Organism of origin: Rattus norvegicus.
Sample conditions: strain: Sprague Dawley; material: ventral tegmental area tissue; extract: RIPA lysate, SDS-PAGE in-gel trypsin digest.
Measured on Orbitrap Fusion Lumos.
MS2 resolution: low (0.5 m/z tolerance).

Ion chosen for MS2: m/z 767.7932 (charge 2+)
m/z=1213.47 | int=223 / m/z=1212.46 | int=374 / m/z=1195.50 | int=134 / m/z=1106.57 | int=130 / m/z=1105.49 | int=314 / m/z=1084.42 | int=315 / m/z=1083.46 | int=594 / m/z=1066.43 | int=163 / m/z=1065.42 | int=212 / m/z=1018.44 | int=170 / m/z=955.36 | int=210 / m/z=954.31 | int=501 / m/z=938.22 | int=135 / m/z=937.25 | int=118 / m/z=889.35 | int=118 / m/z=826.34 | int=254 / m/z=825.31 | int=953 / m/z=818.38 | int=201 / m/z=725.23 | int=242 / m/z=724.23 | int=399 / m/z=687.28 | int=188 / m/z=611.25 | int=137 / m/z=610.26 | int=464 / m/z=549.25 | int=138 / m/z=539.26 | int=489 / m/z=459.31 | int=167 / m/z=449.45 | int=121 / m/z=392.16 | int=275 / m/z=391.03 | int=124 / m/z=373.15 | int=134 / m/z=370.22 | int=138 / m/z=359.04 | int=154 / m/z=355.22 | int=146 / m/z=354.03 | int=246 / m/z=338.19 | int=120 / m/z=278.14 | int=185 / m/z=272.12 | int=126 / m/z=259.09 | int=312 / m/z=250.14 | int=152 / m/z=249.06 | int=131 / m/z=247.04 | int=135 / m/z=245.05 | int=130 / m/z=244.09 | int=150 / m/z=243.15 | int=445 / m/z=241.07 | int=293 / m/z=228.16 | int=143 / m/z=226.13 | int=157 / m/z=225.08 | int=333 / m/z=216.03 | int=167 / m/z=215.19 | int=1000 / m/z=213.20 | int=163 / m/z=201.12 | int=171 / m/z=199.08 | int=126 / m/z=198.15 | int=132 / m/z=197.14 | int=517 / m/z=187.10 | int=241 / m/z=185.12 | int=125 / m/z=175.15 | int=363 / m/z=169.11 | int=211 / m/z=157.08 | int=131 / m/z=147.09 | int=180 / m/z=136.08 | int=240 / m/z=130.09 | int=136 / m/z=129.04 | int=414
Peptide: ELEEET(+79.97)NAFNCR
Probability: 99%
Formula: C59H92N17O27PS; Calculated monoisotopic mass: 1533.5807 Da; Intensity explained: 31%; Organism: Rattus norvegicus; Observed mass: 1533.572 Da
Peak annotations: 157.08 = y1-18, 175.15 = y1, 215.19 = a2, 225.08 = b2-18, 243.15 = b2, 278.14 = y2, 392.16 = y3, 539.26 = y4, 610.26 = y5, 611.25 = y5 iso1, 724.23 = y6, 725.23 = y6 iso1, 1065.42 = y9-98, 1066.43 = y9-98 iso1